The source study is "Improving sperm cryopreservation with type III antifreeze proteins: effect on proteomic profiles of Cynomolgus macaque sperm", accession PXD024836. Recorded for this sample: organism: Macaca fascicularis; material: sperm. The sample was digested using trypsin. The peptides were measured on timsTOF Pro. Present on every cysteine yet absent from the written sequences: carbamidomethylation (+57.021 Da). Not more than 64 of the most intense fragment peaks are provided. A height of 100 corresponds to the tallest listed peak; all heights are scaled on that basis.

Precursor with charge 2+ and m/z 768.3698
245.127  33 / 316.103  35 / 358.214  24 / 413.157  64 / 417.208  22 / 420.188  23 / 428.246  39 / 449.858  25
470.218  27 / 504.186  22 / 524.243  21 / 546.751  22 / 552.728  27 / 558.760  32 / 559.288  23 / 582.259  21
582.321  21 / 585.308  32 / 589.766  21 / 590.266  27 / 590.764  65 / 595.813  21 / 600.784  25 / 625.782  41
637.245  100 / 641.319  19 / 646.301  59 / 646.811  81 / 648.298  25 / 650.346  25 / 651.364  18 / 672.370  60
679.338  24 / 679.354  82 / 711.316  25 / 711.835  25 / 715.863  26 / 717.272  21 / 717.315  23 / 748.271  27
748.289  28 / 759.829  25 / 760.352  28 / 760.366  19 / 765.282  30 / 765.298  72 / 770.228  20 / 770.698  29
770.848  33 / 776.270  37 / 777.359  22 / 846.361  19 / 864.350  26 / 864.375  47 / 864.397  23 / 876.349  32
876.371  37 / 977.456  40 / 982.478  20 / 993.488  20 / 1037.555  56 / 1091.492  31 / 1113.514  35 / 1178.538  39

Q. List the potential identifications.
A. LMISNIVQHSPHC
Certainty: 99%

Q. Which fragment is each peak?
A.
- 245.127: b2
- 316.103: y2
- 358.214: b3
- 413.157: y3
- 428.246: internal ISNI
- 559.288: b5
- 589.766: y10 2+
- 590.266: y10 2+ 13C
- 637.245: y5
- 646.301: y11 2+
- 672.370: b6
- 679.354: b12 2+
- 711.835: y12 2+
- 748.289: y6-NH3
- 765.298: y6
- 846.361: y7-H2O
- 864.375: y7
- 977.456: y8
- 1091.492: y9
- 1178.538: y10

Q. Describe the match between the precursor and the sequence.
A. We calculate m/z 768.3765, so the error is -8.7 ppm.